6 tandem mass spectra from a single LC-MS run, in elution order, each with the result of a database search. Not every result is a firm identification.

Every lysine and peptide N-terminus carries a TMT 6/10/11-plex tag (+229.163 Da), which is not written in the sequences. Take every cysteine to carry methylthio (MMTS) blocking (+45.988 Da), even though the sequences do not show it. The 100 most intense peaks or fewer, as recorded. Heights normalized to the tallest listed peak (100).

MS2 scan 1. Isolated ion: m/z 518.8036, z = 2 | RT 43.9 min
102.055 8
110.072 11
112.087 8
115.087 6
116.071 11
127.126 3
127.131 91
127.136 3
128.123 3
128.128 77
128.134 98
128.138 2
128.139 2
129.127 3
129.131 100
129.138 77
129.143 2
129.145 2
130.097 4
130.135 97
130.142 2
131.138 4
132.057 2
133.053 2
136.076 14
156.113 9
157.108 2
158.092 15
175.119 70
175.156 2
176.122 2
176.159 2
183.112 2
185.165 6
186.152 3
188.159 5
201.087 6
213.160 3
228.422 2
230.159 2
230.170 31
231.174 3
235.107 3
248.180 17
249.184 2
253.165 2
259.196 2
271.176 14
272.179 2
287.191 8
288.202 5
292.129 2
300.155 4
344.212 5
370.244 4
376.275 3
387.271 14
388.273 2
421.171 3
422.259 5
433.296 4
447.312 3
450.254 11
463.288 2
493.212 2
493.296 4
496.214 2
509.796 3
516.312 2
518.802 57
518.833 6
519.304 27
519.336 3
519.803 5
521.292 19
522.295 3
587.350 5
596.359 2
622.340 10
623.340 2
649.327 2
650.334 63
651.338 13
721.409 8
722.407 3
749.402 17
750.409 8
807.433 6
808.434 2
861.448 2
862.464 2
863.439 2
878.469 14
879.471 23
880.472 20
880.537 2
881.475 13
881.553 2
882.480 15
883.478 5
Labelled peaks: 175.119 y1 +R, 288.202 y2 +L, 387.271 y3 +V, 516.312 y4 +E, 587.350 y5 +A, 287.191 b1 +G, 450.254 b2 +Y, 521.292 b3 +A, 650.334 b4 +E, 749.402 b5 +V, 157.108 y1-H2O, 158.092 y1-NH3, 271.176 y2-NH3, 370.244 y3-NH3, 259.196 a1, 422.259 a2, 493.296 a3, 622.340 a4, 721.409 a5, 509.796 precursor-H2O++, 518.802 precursor++, 185.165 int. VL-CO, 201.087 int. AE, 213.160 int. VL, 235.107 int. YA, 300.155 int. AEV, 102.055 imm. E, 112.087 imm. R-NH3, 136.076 imm. Y, 230.170 intact tag, 127.126 reporter, 127.131 reporter, 127.136 reporter, 128.123 reporter, 128.128 reporter, 128.134 reporter, 128.138 reporter, 128.139 reporter, 129.127 reporter, 129.131 reporter, 129.138 reporter, 129.143 reporter, 129.145 reporter, 130.135 reporter, 130.142 reporter, 131.138 reporter, 176.122 y1 isotope, 231.174 intact tag isotope, 272.179 y2-NH3 isotope, 388.273 y3 isotope, 519.304 precursor++ isotope, 519.803 precursor++ 2nd isotope, 522.295 b3 isotope, 623.340 a4 isotope, 651.338 b4 isotope, 722.407 a5 isotope, 750.409 b5 isotope
Candidate: GYAEVLR (85%)

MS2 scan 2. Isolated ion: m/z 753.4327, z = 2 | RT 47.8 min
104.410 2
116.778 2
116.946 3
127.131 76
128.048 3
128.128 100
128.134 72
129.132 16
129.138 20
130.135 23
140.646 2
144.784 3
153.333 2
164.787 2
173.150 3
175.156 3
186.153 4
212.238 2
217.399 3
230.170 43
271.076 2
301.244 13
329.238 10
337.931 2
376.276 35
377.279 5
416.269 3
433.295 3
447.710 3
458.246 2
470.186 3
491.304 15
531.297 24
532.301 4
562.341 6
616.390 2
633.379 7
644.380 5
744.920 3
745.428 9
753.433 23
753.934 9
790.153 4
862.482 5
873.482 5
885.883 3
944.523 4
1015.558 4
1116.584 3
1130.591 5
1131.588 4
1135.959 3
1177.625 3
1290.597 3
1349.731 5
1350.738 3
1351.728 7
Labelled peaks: 376.276 y1 +K, 491.304 y2 +D, 562.341 y3 +A, 633.379 y4 +A, 873.482 b7, 944.523 b8 +A, 1015.558 b9 +A, 1130.591 b10 +D, 744.920 precursor-NH3++, 753.433 precursor++, 230.170 intact tag, 127.131 reporter, 128.128 reporter, 128.134 reporter, 129.132 reporter, 129.138 reporter, 130.135 reporter, 377.279 y1 isotope, 753.934 precursor++ isotope, 1131.588 b10 isotope
Candidate: GGVTEISAADK (55%)

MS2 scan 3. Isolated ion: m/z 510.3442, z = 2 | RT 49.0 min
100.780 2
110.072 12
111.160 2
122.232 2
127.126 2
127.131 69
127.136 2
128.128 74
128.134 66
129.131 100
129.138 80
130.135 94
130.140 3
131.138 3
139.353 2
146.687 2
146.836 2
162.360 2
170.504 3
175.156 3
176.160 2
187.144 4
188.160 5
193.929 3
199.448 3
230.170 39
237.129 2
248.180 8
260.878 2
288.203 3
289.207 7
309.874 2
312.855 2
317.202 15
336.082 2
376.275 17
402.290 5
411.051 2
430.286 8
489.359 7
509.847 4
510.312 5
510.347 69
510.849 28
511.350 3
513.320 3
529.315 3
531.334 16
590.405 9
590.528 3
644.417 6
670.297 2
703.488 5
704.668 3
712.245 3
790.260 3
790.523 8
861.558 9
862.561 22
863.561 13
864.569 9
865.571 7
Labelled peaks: no ion series assigned
Candidate: not identified

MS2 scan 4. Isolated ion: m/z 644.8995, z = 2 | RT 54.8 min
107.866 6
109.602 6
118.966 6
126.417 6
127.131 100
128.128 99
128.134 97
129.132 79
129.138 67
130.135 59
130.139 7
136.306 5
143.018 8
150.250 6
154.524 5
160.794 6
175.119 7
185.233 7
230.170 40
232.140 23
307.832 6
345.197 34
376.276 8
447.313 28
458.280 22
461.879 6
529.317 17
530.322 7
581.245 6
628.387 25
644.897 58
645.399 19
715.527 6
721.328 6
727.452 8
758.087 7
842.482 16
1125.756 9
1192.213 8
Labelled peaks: 376.276 y1 +K, 447.313 y2 +A, 345.197 b1 +D, 458.280 b2 +L, 529.317 b3 +A, 628.387 b4 +V, 727.452 b5 +V, 842.482 b6 +D, 644.897 precursor++, 230.170 intact tag, 127.131 reporter, 128.128 reporter, 128.134 reporter, 129.132 reporter, 129.138 reporter, 130.135 reporter, 130.139 reporter, 530.322 b3 isotope, 645.399 precursor++ isotope
Candidate: DLAVVDAK (95%)

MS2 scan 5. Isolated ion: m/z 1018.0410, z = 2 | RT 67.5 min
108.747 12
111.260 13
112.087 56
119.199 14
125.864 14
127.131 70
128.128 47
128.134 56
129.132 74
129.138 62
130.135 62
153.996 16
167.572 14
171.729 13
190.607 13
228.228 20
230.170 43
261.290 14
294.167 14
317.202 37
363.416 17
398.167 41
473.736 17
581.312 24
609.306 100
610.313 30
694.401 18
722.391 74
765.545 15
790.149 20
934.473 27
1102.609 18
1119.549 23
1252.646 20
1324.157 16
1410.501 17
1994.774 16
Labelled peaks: no ion series assigned
Candidate: none found

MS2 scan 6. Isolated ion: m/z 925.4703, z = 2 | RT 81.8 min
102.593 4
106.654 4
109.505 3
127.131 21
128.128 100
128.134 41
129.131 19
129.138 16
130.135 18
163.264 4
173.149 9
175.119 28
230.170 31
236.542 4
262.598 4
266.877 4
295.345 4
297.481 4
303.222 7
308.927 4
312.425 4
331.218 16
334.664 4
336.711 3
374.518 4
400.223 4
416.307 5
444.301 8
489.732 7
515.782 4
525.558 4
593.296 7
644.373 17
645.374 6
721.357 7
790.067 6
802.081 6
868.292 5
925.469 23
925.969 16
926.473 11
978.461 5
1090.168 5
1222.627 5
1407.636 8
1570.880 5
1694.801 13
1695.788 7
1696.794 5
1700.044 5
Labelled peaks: 175.119 y1 +R, 644.373 y5, 331.218 b1 +T, 444.301 b2 +L, 593.296 b3 +C, 721.357 b4 +Q, 978.461 b6 +QE, 400.223 y3-NH3, 303.222 a1, 416.307 a2, 925.469 precursor++, 230.170 intact tag, 127.131 reporter, 128.128 reporter, 128.134 reporter, 129.131 reporter, 129.138 reporter, 130.135 reporter, 645.374 y5 isotope, 925.969 precursor++ isotope, 926.473 precursor++ 2nd isotope
Candidate: TLCQQELDQVLER (90%)

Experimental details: Sample organism: Oryctolagus cuniculus. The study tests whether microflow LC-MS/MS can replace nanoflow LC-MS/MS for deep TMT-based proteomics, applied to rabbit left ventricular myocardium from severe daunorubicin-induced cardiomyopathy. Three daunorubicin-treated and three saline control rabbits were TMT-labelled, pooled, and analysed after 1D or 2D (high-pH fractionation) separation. Recorded for this sample: strain: New Zealand White; material: left ventricular myocardium; tmt channels: daunorubicin-treated and saline control, 3 animals each. The digesting enzyme was trypsin. How were the spectra acquired? On Q Exactive, using HCD.